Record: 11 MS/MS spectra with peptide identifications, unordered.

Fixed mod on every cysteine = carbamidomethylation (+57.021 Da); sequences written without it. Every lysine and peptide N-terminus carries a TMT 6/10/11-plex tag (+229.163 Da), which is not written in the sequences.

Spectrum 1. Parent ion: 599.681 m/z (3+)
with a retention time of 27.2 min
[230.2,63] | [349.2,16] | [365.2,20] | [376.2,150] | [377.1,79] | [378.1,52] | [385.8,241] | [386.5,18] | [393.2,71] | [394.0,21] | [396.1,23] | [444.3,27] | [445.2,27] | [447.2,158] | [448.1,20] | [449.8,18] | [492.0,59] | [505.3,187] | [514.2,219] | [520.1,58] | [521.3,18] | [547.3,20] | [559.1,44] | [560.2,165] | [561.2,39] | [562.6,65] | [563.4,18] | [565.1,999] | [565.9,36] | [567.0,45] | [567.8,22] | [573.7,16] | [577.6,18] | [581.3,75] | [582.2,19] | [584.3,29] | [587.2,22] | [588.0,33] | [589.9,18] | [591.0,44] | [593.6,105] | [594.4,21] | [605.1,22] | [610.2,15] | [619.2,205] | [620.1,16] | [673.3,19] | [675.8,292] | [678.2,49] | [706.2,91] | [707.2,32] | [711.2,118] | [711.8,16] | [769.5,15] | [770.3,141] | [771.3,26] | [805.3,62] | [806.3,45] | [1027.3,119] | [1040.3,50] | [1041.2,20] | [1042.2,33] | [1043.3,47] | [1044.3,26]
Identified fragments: 675.8 is b10^2, 385.8 is y5^2, 514.2 is b7^2, 619.2 is b9^2, 505.3 is b7-H2O^2, 560.2 is y3, 447.2 is y2, 376.2 is y1, 770.3 is y5, 1027.3 is b7, 711.2 is b11^2, 593.6 is p-H2O^3, 562.6 is b8^2, 561.2 is y3 iso1, 771.3 is y5 iso1, 587.2 is y9^2, 448.1 is y2 iso1
Peptide call: HEQTSSQPIIAK [99%]
Monoisotopic mass: 1796.0198 Da

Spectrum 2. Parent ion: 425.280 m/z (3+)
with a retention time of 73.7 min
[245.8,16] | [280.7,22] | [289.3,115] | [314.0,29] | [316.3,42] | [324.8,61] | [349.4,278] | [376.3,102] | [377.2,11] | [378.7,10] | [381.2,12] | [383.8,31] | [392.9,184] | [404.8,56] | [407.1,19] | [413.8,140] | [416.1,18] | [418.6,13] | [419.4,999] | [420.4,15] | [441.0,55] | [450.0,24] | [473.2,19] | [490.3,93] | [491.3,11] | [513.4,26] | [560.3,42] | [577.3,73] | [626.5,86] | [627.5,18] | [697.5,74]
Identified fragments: 419.4 is p-H2O^3, 349.4 is b5^2, 392.9 is b6^2, 289.3 is y3^2, 376.3 is y1, 490.3 is y2, 626.5 is b4, 697.5 is b5, 577.3 is y3, 324.8 is y4^2, 441.0 is b7-H2O^2, 560.3 is y3-NH3, 383.8 is b6-H2O^2, 513.4 is b3, 450.0 is b7^2, 627.5 is b4 iso1, 491.3 is y2 iso1, 377.2 is y1 iso1
Peptide call: LAVIASNK [99%]
Monoisotopic mass: 1272.8171 Da | Source protein: Large ribosomal subunit protein uL13m (Mrpl13, Q9D1P0) | Position in protein: 31-38

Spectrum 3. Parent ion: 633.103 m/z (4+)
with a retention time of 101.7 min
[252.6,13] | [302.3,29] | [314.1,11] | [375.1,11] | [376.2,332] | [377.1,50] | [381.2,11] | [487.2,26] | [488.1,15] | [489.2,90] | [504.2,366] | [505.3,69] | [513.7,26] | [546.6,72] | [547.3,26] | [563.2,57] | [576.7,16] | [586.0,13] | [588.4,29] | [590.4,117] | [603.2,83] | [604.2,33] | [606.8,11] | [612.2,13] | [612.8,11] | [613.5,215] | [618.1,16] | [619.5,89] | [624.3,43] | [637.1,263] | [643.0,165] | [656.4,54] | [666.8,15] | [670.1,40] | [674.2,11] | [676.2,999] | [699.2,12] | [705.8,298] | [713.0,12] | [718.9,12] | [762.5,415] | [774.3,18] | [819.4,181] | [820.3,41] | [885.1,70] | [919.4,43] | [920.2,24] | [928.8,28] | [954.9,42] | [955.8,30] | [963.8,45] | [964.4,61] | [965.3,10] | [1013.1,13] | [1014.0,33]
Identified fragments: 504.2 is y2, 376.2 is y1, 819.4 is b12^2, 603.2 is y3, 885.1 is b13^2, 505.3 is y2 iso1, 656.4 is y4-H2O, 377.1 is y1 iso1, 919.4 is b14-H2O^2, 954.9 is b15-H2O^2, 604.2 is y3 iso1, 302.3 is y3^2, 487.2 is y2-NH3
Peptide call: NGQVELHEFLQLMSAVQK [99%]
Monoisotopic mass: 2528.3827 Da | Source protein: Glycerol-3-phosphate dehydrogenase, mitochondrial (Gpd2, Q64521) | Position in protein: 676-693

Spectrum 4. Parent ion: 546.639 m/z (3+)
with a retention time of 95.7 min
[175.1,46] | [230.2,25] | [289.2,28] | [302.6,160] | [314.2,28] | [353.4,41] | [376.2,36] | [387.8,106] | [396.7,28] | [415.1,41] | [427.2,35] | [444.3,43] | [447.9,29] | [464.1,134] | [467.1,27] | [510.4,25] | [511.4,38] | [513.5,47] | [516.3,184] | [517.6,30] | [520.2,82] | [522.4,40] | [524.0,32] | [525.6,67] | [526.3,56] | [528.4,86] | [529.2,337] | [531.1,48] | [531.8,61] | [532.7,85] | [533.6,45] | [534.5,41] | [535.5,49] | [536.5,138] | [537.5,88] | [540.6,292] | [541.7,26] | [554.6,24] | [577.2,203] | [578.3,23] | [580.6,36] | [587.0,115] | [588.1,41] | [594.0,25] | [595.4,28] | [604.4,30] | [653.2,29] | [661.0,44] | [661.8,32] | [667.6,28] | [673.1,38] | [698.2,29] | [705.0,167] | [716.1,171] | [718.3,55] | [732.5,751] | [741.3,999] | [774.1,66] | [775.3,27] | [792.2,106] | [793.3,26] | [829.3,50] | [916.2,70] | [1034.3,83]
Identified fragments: 732.5 is b10^2, 540.6 is p-H2O^3, 577.2 is b3, 716.1 is y5-NH3, 705.0 is b4, 302.6 is y4^2, 464.1 is b2, 587.0 is y4-NH3, 792.2 is b5, 387.8 is b5-H2O^2, 1034.3 is b7, 531.1 is y8^2, 175.1 is y1, 588.1 is y4-NH3 iso1, 517.6 is b7^2, 396.7 is b5^2, 467.1 is y7^2, 793.3 is b5 iso1, 578.3 is b3 iso1
Peptide call: SFLQSLECLRR [99%]
Monoisotopic mass: 1636.8922 Da

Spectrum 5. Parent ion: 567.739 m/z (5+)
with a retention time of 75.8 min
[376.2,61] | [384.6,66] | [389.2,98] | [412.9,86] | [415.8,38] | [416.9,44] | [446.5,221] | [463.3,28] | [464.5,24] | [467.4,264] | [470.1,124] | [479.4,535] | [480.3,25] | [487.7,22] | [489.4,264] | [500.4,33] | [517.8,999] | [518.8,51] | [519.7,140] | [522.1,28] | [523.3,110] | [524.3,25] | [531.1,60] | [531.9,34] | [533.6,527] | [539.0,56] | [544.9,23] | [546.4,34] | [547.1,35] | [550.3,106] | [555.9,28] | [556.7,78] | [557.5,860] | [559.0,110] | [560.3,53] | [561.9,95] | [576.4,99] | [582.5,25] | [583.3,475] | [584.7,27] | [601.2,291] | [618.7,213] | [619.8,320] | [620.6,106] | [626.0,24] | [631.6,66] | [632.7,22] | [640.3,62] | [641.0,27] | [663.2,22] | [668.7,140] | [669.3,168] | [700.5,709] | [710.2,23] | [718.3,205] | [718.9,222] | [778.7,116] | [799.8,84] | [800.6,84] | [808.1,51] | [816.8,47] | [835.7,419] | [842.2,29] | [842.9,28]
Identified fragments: 517.8 is y7^2, 700.5 is b2 or y10^2, 583.3 is y8^2, 835.7 is b11^2, 489.4 is y6^2, 467.4 is y10^3, 718.9 is b9^2, 618.7 is y9^2, 778.7 is y12^2, 576.4 is b6^2, 376.2 is y1, 560.3 is y3
Peptide call: LKPQLLQGVYAMGFNRPSK [99%]
Monoisotopic mass: 2833.6609 Da

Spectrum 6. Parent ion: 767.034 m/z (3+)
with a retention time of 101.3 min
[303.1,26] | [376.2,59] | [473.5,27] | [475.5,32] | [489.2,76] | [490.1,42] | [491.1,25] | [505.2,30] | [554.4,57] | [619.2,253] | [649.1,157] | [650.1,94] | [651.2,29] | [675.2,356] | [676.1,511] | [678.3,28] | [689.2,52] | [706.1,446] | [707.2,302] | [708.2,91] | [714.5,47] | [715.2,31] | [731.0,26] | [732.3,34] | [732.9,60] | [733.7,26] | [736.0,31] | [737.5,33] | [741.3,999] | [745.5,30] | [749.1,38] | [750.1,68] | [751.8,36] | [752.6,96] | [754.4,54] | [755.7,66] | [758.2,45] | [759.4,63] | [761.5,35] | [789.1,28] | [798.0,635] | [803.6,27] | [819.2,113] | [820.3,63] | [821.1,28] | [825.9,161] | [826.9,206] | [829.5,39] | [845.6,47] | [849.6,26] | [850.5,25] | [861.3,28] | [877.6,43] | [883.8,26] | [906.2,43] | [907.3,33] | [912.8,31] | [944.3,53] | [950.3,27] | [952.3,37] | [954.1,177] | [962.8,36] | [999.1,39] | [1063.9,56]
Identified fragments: 741.3 is b10^2, 706.1 is y5, 675.2 is b9^2, 619.2 is b8^2, 825.9 is b12^2, 649.1 is y4, 819.2 is y6, 489.2 is y3, 820.3 is y6 iso1, 944.3 is b6, 678.3 is y10^2, 950.3 is y7
Peptide call: TCPQEVYELMLGCWQR [90%]
Monoisotopic mass: 2298.0798 Da | Source protein: BDNF/NT-3 growth factors receptor (Ntrk2, P15209) | Position in protein: 776-791

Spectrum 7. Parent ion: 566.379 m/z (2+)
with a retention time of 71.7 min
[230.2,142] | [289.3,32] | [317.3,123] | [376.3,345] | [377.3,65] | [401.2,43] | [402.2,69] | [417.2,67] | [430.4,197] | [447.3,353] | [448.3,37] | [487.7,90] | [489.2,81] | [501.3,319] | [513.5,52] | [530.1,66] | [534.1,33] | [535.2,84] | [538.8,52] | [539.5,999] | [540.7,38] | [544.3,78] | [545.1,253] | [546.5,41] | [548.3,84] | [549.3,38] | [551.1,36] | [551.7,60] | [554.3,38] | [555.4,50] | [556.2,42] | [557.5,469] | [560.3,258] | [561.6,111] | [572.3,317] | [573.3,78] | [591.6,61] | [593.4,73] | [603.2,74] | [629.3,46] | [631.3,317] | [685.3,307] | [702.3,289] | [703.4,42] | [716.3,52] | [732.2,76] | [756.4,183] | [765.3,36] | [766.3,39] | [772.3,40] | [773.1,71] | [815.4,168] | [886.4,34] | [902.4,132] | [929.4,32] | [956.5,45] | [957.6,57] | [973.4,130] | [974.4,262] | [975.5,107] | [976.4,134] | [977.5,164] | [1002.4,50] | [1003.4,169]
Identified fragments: 557.5 is p-H2O^2, 447.3 is y2, 376.3 is y1, 501.3 is b3, 572.3 is b4, 631.3 is y4, 685.3 is b5, 702.3 is y5, 560.3 is y3, 430.4 is b2, 756.4 is b6, 815.4 is y6, 317.3 is b1, 573.3 is b4 iso1, 402.2 is a2, 377.3 is y1 iso1, 703.4 is y5 iso1, 554.3 is b4-H2O, 448.3 is y2 iso1, 289.3 is a1
Peptide call: SLAALAK [99%]
Monoisotopic mass: 1130.7429 Da | Source protein: Large ribosomal subunit protein bL20m (Mrpl20, Q9CQL4) | Position in protein: 115-121

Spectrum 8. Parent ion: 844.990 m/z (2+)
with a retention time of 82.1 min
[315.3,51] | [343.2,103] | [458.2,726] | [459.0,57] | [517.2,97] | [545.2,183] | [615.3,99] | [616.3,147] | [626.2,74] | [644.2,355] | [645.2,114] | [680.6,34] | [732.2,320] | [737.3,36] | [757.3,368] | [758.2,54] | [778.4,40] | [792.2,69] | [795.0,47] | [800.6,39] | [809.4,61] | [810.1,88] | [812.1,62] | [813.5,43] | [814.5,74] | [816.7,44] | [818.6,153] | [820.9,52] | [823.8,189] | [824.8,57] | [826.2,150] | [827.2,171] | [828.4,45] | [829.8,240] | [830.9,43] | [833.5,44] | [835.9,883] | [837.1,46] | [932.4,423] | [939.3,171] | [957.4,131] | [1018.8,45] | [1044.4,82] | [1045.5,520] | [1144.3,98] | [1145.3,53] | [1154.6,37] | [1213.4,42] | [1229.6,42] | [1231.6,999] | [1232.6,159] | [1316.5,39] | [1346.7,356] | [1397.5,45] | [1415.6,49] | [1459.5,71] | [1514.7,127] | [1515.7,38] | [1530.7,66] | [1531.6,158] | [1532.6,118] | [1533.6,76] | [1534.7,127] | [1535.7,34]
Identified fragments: 1231.6 is y12, 835.9 is p-H2O^2, 458.2 is b2, 1045.5 is y10, 932.4 is y9, 757.3 is b5, 1346.7 is y13, 644.2 is b4, 732.2 is y7, 545.2 is b3, 939.3 is b7-H2O, 1232.6 is y12 iso1, 616.3 is a4 or y12^2, 957.4 is b7, 1514.7 is b13, 343.2 is b1, 1144.3 is y11, 517.2 is y5 or a3, 1044.4 is b8, 626.2 is b4-H2O, 459.0 is b2 iso1, 758.2 is b5 iso1, 1145.3 is y11 iso1, 315.3 is a1, 1415.6 is b12, 1229.6 is b10, 1316.5 is b11, 1515.7 is b13 iso1, 1154.6 is b9-H2O
Peptide call: LDSVLSLSQGSVVR [99%]
Monoisotopic mass: 1687.9671 Da | Source protein: Syntabulin (Sybu, Q8BHS8) | Position in protein: 589-602

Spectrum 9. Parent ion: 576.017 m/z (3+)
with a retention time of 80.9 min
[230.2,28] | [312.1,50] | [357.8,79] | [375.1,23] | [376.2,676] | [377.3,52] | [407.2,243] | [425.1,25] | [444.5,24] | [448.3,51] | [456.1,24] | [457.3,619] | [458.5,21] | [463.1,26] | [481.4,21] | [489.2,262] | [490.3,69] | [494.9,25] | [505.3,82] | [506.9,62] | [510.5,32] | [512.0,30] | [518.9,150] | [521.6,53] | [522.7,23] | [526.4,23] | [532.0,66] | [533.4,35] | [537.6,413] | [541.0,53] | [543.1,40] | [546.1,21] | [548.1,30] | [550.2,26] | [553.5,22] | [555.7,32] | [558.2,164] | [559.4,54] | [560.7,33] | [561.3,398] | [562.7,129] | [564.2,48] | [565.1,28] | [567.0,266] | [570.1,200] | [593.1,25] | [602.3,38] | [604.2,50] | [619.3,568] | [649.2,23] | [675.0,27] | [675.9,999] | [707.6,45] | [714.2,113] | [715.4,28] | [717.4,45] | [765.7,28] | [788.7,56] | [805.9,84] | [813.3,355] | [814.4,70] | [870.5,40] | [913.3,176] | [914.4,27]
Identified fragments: 675.9 is b11^2, 376.2 is y1, 457.3 is y6^2, 619.3 is b10^2, 813.3 is b6, 489.2 is y2, 407.2 is b6^2, 570.1 is p-H2O^3, 913.3 is y6, 562.7 is b9^2, 714.2 is b5, 505.3 is b8^2, 814.4 is b6 iso1, 490.3 is y2 iso1, 377.3 is y1 iso1, 717.4 is y4, 602.3 is y3, 914.4 is y6 iso1
Peptide call: CPGAVVPVDLLK [99%]
Monoisotopic mass: 1725.0265 Da | Source protein: Constitutive coactivator of PPAR-gamma-like protein 2 (Fam120c, Q8C3F2) | Position in protein: 14-25

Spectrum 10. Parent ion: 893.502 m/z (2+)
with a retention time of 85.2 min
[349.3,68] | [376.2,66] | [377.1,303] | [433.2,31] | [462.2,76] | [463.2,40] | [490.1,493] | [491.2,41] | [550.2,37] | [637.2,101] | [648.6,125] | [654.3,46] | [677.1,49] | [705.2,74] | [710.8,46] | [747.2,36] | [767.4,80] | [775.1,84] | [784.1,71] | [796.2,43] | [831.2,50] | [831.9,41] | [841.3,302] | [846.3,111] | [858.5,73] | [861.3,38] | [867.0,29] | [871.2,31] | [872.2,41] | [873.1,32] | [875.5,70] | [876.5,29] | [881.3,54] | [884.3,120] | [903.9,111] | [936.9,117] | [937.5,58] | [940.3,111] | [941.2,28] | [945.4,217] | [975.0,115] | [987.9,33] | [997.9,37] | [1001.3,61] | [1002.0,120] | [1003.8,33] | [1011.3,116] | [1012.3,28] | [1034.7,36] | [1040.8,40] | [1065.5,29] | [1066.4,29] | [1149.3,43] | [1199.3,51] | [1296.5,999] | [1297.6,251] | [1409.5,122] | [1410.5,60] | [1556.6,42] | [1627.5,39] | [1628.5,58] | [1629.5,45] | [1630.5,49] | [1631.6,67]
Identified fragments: 1296.5 is y11, 490.1 is b2, 377.1 is b1, 841.3 is y6, 1297.6 is y11 iso1, 945.4 is b7, 648.6 is y11^2, 1409.5 is y12, 884.3 is p-H2O^2, 1011.3 is y8, 846.3 is b6, 940.3 is y7, 637.2 is y4, 775.1 is b5, 462.2 is a2, 705.2 is y12^2, 784.1 is y5, 376.2 is y1, 1410.5 is b12, 1199.3 is y10, 491.2 is b2 iso1, 550.2 is y3, 747.2 is a5, 941.2 is y7 iso1, 1012.3 is y8 iso1
Peptide call: FLPGMAVGFSSSK [99%]
Monoisotopic mass: 1784.9901 Da | Source protein: Spermidine synthase (Srm, Q64674) | Position in protein: 136-148

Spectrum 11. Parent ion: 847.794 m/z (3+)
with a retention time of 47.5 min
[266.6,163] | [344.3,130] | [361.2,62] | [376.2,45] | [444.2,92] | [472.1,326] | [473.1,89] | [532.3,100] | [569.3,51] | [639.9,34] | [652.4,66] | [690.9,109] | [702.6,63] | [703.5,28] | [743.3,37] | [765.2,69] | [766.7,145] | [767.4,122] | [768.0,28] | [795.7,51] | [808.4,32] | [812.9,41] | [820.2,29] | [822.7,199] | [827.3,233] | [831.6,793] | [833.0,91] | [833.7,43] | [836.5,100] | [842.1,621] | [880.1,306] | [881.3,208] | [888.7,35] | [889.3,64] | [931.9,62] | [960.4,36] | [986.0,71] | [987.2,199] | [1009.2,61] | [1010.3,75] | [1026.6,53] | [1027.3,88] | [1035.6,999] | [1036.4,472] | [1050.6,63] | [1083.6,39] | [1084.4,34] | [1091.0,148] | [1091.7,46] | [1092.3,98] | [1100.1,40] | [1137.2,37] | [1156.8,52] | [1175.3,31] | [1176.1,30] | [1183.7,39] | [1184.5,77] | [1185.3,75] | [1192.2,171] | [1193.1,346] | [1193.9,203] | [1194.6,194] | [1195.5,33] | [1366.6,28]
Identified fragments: 1035.6 is y18^2, 831.6 is y14^2, 842.1 is p-H2O^3, 472.1 is b2, 880.1 is b6 or y15-H2O^2, 987.2 is y17^2, 822.7 is y14-H2O^2 or y14-NH3^2, 266.6 is y2^2, 1091.0 is y19-NH3^2 or y19-H2O^2, 766.7 is y13^2, 344.3 is b1, 690.9 is y18^3, 532.3 is y2, 444.2 is a2, 473.1 is b2 iso1, 765.2 is b5, 569.3 is b3, 376.2 is y1, 1083.6 is b19^2, 743.3 is y4-NH3, 960.4 is y6, 1366.6 is b12
Peptide call: NQPPVDEGATGASQSLLDRK [99%]
Monoisotopic mass: 2540.3600 Da | Source protein: Syndecan-1 (Sdc1, P18828) | Position in protein: 232-251

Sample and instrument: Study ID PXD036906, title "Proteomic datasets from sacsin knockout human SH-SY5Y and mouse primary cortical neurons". Sample species: Mus musculus. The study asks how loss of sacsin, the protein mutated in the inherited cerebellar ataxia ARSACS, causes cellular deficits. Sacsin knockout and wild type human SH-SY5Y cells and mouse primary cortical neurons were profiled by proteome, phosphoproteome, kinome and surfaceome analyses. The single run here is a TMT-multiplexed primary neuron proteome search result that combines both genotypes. Lysates acetone precipitated, reduced, alkylated, trypsin digested, TMT labelled and mixed, high pH reversed-phase fractionated into 24 concatenated fractions; nanoLC C18 on Orbitrap Fusion Lumos in SPS-MS3 mode. Protein digestion was performed with trypsin. Precursor fragmentation: CID. The fragment scans are low resolution (about ±0.5 m/z).